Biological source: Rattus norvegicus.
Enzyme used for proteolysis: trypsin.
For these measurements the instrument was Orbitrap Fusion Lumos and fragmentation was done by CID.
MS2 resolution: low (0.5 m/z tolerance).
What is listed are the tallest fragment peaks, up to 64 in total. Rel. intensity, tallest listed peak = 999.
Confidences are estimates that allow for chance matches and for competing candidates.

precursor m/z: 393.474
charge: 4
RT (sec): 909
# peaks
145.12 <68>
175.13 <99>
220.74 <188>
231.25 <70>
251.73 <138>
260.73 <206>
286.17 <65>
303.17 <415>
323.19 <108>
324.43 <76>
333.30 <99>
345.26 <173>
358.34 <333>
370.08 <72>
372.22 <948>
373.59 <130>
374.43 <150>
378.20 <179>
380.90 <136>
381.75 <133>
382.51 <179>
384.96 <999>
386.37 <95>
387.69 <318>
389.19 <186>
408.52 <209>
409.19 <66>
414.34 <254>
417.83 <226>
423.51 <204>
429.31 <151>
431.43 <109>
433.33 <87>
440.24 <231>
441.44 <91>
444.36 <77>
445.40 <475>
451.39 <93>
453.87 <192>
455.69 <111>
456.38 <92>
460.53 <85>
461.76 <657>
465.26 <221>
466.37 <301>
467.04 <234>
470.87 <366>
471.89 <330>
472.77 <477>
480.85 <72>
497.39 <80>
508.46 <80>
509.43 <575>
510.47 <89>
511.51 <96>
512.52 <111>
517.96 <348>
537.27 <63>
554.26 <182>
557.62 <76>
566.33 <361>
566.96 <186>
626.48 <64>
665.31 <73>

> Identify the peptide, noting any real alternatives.
(tmtpro)-RVETVQNHQR (99%)

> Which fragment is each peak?
ion	m/z
y1	175.13
b1++	231.25
y2-NH3	286.17
y2	303.17
b3++	345.26
precursor-H2O++++	389.19
y3	440.24
y3 isotope	441.44
b5++	445.40
b9+++	466.37
y8-H2O++	497.39
b6++	509.43
y4-NH3	537.27
y4	554.26
b7++	566.33
y5-NH3	665.31

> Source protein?
Intraflagellar transport protein 81 homolog (Ift81, P83829), residues 195 to 204.

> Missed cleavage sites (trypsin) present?
Cleavage was missed after R1, for a total of 1.